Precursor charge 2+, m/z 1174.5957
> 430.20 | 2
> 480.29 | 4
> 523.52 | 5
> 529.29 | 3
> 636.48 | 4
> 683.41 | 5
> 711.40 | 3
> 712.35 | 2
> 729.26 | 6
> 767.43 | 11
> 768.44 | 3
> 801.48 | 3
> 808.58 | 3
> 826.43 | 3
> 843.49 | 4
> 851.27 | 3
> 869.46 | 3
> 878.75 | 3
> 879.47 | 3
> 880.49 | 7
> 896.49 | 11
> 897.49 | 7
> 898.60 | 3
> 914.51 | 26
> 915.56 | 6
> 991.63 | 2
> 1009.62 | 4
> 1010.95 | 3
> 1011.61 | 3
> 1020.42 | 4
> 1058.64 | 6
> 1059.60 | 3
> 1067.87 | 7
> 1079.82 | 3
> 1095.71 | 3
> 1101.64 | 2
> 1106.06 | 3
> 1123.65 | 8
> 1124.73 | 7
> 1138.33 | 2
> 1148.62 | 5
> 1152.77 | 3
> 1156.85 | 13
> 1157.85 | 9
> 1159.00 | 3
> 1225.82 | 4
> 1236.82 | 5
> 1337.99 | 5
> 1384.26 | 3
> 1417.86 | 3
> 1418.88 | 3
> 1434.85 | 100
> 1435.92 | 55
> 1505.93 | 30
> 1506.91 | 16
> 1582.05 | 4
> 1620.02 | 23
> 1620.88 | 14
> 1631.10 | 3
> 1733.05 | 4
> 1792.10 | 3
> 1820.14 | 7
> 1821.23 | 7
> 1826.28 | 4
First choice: VDQGESLNAPTLNEIMLNVYK
Assignment confidence: 0.99
Formula: C102H166N26O35S; Calculated mass: 2347.1730 Da; Precursor mass error: +1.7 ppm; Backbone bonds with an ion: 14 of 20; Protein's organism: Staphylococcus aureus; Measured neutral mass: 2347.177 Da
Fragment assignments: y4 at 523.52; b5 at 529.29; y5 at 636.48; b7-H2O at 711.40; b7 at 729.26; y6 at 767.43; y6 13C at 768.44; b8-NH3 at 826.43; b8 at 843.49; y7 at 880.49; b9-H2O at 896.49; b9 at 914.51; b9 13C at 915.56; y8-H2O at 991.63; y8 at 1009.62; b10 at 1011.61; y19^2 at 1067.87; b11-NH3 at 1095.71; y9 at 1123.65; y9 13C at 1124.73; b12 at 1225.82; y10 at 1236.82; y11 at 1337.99; y12-NH3 at 1417.86; y12-NH3 13C at 1418.88; y12 at 1434.85; y12 13C at 1435.92; y13 at 1505.93; y13 13C at 1506.91; y14 at 1620.02; y14 13C at 1620.88; y15 at 1733.05; y16 at 1820.14; y16 13C at 1821.23

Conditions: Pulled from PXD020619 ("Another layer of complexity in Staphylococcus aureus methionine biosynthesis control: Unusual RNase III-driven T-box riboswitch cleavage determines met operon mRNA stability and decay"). The material is from Staphylococcus aureus subsp. aureus str. Newman. Proteins were subjected to digestion with trypsin. Tandem mass spectra were obtained by CID. Fragment m/z values are accurate only to about 0.5.